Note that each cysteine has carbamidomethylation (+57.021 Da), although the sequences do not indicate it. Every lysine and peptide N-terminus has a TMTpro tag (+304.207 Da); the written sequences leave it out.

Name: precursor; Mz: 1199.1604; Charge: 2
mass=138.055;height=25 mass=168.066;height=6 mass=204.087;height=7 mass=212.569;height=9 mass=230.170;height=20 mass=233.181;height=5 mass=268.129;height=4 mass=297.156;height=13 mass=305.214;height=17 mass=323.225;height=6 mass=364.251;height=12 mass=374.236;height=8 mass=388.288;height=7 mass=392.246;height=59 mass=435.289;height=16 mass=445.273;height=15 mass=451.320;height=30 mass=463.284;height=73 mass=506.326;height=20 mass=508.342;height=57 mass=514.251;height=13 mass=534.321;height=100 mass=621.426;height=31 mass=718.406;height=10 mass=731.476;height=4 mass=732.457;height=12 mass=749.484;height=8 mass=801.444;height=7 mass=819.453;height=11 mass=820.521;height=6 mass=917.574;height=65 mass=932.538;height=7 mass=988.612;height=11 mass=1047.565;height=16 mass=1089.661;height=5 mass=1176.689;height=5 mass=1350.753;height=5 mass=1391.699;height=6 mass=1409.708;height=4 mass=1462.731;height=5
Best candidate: SAAPSTLDSSSTAPAQLGK [99%]
Elemental formula: C90[13C]14H175N23[15N]4O36; Error: +0.8 ppm; Bond coverage: 16 of 18; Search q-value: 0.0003; Source protein: Signal recognition particle receptor subunit beta (Srprb, P47758); Location: 207-225; Precursor neutral mass: 2396.306 Da
Explained peaks: 297.16 is PAQ internal, 305.21 is cleaved tag, 364.25 is a1, 392.25 is b1, 435.29 is a2, 445.27 is b2-H2O, 451.32 is y1, 463.28 is b2, 506.33 is a3, 508.34 is y2, 514.25 is PSTLD internal, 534.32 is b3, 621.43 is y3, 718.41 is b5, 731.48 is y4-H2O, 732.46 is y4-NH3, 749.48 is y4, 801.44 is b6-H2O, 819.45 is b6, 820.52 is y5, 917.57 is y6, 932.54 is b7, 988.61 is y7, 1047.57 is b8, 1089.66 is y8, 1176.69 is y9, 1350.75 is y11, 1391.70 is b12-H2O, 1409.71 is b12, 1462.73 is b13-H2O

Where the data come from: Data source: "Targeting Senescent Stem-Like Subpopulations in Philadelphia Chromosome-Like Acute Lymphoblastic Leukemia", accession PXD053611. Material from Mus musculus was analysed. Sample details: run type: fraction series; material: leukemia cells from xenograft; health: CRLF2-rearranged Ph-like B-cell acute lymphoblastic leukemia; treatment: ruxolitinib in vivo; extract: TiO2 phosphopeptide enrichment; mixed channels: ruxolitinib 0, 3, 7, 28, 56 days in two xenograft models; fraction: 20. Digest: trypsin. Peptides were fragmented with HCD and the spectra were recorded on Q Exactive HF.